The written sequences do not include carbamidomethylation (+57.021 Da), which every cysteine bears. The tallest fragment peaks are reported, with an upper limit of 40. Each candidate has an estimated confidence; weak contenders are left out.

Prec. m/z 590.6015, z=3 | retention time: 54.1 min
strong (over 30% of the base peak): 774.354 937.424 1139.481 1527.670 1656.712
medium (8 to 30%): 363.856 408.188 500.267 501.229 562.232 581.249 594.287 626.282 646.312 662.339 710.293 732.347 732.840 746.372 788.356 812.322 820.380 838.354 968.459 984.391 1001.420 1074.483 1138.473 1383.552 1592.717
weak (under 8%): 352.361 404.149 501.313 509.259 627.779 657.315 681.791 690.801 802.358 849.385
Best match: IEFELHYQEMM[Oxidation]QR
Conf.: 55%
Also possible: IEFELHYQEM[Oxidation]MQR - 45%
These differ only in where the modification sits.
Observed mass: 1768.783 Da
Peak identities (first sequence): b4-H2O at 501.229 | y4 at 581.249 | y9-CH4SO++ at 594.287 | y9++ at 626.282 | y10-H2O++ at 681.791 | y10++ at 690.801 | y5 at 710.293 | y6-CH4SO at 774.354 | y6 at 838.354 | y7-CH4SO at 937.424 | y7-NH3 at 984.391 | y7 at 1001.420 | y8 at 1138.473 | y11 at 1527.670 | y12-CH4SO at 1592.717 | y12 at 1656.712

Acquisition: Protein cleavage by trypsin. Spectrometer: timsTOF Pro.